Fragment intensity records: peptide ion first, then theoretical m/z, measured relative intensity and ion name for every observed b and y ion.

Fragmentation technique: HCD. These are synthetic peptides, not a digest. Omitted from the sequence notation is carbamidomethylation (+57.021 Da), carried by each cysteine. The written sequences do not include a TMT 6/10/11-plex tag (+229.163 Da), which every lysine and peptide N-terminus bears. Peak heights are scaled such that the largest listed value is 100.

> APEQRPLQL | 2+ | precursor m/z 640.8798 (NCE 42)
132.102	3	y1
260.160	13	y2
301.207	100	b1
373.245	2	y3
398.260	5	b2
406.235	21	b5++
454.761	2	b6++
470.297	14	y4
527.303	54	b3
575.333	6	b8++
626.398	5	y5
655.361	18	b4
754.457	39	y6
811.462	2	b5
883.500	5	y7
980.552	58	y8

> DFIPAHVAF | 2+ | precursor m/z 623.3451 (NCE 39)
166.086	3	y1
237.129	5	y4++
345.197	9	b1
455.753	19	b6++
473.251	1	y4
492.266	24	b2
505.287	1	b7++
605.350	63	b3
702.402	15	b4
773.440	100	b5
910.498	2	b6

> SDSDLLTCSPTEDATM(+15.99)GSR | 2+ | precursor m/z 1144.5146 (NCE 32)
175.119	11	y1
262.151	2	y2
317.202	9	b1
319.172	8	y3
432.229	40	b2
519.261	7	b3
567.255	1	y5
634.288	100	b4
638.293	11	y6
747.372	45	b5
753.320	2	y7
860.456	39	b6
961.504	17	b7
1080.463	3	y10
1121.535	11	b8
1167.495	3	y11
1208.567	15	b9
1327.525	2	y12
1406.667	2	b11
1428.573	3	y13
1535.710	3	b12
1650.737	9	b13
1654.741	1	y15
1721.774	1	b14

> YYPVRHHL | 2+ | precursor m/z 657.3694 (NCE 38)
269.161	100	y2
393.234	100	b1
406.220	50	y3
454.763	54	b5++
523.293	22	b6++
556.297	96	b2
562.321	14	y4
591.822	49	b7++
653.350	12	b3
752.418	32	b4
758.442	65	y6
908.519	22	b5
921.505	53	y7

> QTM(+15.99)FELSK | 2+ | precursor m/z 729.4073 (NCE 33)
358.229	100	b1
376.276	43	y1
459.276	37	b2
463.308	49	y2
576.392	43	y3
606.312	9	b3
705.434	24	y4
753.380	4	b4
852.503	23	y5
882.423	9	b5
995.507	4	b6
999.538	3	y6
1082.539	3	b7
1100.586	8	y7

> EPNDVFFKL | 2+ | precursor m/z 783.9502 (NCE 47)
359.213	100	b1
456.266	5	b2
489.360	25	y2
570.308	7	b3
636.428	17	y3
685.335	68	b4
783.497	12	y4
882.565	4	y5
931.472	5	b6
997.592	2	y6
1078.541	2	b7
1111.635	1	y7
1208.688	3	y8

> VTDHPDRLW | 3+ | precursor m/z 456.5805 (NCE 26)
205.097	3	y1
329.239	2	b1
341.690	32	b4++
343.685	60	y5++
412.214	8	y6++
430.286	2	b2
447.730	2	b6++
474.282	6	y3
520.251	1	y8++
525.780	3	b7++
545.313	100	b3
582.322	2	b8++
589.309	13	y4
682.372	20	b4
686.362	89	y5